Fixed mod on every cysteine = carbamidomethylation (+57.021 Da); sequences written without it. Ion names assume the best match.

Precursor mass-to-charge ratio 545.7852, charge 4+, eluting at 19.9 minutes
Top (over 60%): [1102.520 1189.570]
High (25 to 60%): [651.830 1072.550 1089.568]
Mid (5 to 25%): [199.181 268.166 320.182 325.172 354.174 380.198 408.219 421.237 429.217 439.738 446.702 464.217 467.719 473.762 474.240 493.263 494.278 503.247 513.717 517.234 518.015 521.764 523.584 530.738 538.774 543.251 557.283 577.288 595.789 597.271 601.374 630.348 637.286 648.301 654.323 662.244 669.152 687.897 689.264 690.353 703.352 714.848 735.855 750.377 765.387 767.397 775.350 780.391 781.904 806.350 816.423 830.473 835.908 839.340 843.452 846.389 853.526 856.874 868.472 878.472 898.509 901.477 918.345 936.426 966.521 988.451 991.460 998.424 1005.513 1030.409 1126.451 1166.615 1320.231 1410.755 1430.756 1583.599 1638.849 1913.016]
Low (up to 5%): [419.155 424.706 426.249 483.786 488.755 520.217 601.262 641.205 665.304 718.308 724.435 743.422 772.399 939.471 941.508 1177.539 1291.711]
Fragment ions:
mz,ion
1189.57,y10
1102.52,y9
651.83,y11 2+
1430.76,y12
543.25,y9-NH3 2+
835.91,y14-NH3 2+
503.25,y8 2+
380.20,b3
780.39,y13 2+
988.45,y8-NH3
446.70,y7 2+
439.74,b7 2+
577.29,y4
429.22,y3-NH3
750.38,b6
268.17,int PLG
878.47,b7
Match: LHELQEKLSPLGEEMRDR
Chance of being right: 0.99
Mods: none; Calculated monoisotopic mass: 2179.1056 Da; Mass error: +2.8 ppm; Explained intensity: 32%; Cleavages seen: 9 of 17; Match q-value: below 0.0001; Protein's organism: Homo sapiens; Neutral mass: 2179.112 Da; Order not shown by the fragments: L1-E3, L4-Q5, G12-E14, M15-R18

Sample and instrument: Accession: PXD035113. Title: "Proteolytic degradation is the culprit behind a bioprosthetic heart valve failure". The sample analysed here came from Homo sapiens. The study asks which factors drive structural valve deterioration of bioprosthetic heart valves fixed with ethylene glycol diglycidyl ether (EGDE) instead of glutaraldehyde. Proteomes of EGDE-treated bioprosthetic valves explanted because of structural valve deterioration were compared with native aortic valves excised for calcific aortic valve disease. The proteins were cleaved with trypsin. The instrument in this experiment was maXis.